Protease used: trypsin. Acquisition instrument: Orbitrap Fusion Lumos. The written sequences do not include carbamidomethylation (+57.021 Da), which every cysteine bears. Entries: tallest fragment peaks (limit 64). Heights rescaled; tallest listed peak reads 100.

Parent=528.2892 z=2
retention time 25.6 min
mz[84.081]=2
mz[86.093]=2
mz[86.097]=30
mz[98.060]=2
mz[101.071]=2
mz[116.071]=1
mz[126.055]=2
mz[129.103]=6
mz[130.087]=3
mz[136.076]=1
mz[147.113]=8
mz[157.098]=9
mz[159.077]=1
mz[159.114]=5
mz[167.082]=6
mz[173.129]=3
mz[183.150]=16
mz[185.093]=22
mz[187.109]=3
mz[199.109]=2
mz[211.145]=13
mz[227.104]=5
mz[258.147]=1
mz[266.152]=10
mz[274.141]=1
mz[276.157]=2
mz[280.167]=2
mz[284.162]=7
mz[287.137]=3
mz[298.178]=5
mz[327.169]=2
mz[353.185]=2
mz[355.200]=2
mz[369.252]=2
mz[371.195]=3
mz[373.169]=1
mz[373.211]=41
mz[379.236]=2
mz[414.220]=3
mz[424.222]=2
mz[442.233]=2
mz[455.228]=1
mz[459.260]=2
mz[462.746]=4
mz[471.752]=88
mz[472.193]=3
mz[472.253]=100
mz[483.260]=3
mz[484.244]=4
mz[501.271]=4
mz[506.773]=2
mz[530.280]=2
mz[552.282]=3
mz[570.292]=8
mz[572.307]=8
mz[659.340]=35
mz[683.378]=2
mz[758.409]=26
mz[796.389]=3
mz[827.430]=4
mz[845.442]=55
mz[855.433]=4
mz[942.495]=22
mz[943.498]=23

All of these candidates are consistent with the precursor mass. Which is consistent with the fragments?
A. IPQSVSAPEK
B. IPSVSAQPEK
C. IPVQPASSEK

B - IPSVSAQPEK. Compare the matched b and y ions: 8 for A, 13 for B and 6 for C.

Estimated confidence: very high
Interpreted peaks: 84.081 Imm-K-NH3 | 86.097 Imm-L/I | 101.071 Imm-Q | 129.103 y1-H2O | 130.087 y1-NH3 | 147.113 y1 | 157.098 internal PS-CO | 159.077 internal SA | 159.114 internal SV-CO | 167.082 internal PS-H2O | 183.150 a2 | 185.093 internal PS | 187.109 internal SV | 199.109 internal PE-CO | 211.145 b2 | 227.104 internal PE | 258.147 y2-H2O | 266.152 internal PSV-H2O | 274.141 internal SVS | 276.157 y2 | 280.167 b3-H2O | 284.162 internal PSV | 287.137 internal SAQ | 298.178 b3 | 355.200 y3-H2O | 371.195 y7-NH3 2+ | 373.211 y3 | 379.236 b4-H2O | 414.220 y8-H2O 2+ | 442.233 internal PSVSA | 462.746 y9-H2O 2+ | 471.752 y9 2+ | 472.253 y9 2+ isotope | 483.260 y4-H2O | 484.244 y4-NH3 | 501.271 y4 | 570.292 internal PSVSAQ | 572.307 y5 | 659.340 y6 | 683.378 b7 | 758.409 y7 | 827.430 y8-H2O | 845.442 y8 | 942.495 y9 | 943.498 y9 isotope